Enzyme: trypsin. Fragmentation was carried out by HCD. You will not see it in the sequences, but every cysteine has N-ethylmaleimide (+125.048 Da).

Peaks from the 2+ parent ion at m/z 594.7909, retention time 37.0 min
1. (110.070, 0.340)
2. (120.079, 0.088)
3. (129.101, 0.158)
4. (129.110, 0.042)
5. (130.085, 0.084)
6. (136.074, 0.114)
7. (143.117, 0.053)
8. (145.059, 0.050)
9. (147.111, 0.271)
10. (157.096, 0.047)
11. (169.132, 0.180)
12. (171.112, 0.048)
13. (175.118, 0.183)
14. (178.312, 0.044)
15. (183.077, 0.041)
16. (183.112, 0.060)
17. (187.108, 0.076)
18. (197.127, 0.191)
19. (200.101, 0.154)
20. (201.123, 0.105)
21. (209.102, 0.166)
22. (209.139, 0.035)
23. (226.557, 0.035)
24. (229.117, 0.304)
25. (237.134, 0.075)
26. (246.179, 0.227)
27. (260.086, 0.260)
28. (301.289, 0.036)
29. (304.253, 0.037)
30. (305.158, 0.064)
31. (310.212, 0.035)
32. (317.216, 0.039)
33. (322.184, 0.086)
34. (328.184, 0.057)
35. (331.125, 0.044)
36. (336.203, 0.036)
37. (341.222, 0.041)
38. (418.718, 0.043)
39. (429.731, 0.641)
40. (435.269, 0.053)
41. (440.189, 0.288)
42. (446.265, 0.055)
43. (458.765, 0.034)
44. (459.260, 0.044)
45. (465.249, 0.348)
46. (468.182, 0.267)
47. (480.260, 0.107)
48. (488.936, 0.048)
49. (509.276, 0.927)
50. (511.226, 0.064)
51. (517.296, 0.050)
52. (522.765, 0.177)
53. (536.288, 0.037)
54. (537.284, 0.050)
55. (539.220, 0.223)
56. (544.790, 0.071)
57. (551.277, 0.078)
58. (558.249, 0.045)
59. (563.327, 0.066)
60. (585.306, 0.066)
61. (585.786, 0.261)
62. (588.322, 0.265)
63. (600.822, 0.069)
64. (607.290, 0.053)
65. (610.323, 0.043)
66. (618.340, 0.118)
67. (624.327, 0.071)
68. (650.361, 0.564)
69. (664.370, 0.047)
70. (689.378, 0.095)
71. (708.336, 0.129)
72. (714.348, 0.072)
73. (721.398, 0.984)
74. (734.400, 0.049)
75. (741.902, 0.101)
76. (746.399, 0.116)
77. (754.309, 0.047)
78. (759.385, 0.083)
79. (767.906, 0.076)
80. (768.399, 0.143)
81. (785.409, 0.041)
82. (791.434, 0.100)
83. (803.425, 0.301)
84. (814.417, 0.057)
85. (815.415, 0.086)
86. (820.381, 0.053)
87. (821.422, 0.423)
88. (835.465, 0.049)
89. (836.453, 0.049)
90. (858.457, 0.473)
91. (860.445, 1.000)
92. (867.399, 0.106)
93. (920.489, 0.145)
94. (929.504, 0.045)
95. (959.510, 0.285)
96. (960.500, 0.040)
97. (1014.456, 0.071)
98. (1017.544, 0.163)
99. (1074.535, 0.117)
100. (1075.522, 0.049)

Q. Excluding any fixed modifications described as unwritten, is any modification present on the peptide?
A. No, none to report.

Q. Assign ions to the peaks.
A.
175.118,y1
322.184,y2
435.269,y3
563.327,y4
650.361,y5
721.398,y6
858.457,y7
429.731,y7++
929.504,y8
465.249,y8++
522.765,y9++
551.277,y10++
145.059,b2
260.086,b3
331.125,b4
468.182,b5
539.220,b6
754.309,b8
867.399,b9
1014.456,b10
305.158,y2-NH3
440.189,a5
511.226,a6
585.786,precursor-H2O++
110.070,imm H
120.079,imm F

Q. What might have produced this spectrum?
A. SGDAHASQLFR
Confidence in the match: 99%
Alternative assignments: none close

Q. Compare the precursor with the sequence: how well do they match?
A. A theoretical m/z of 594.7914 puts the error at -0.9 ppm.

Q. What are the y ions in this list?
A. y1, y2, y3, y4, y5, y6, y7, y8, y9 and y10.

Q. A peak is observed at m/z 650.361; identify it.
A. Peak at m/z 650.361, assigned y5: the last 5 residues (SQLFR), charge 1+.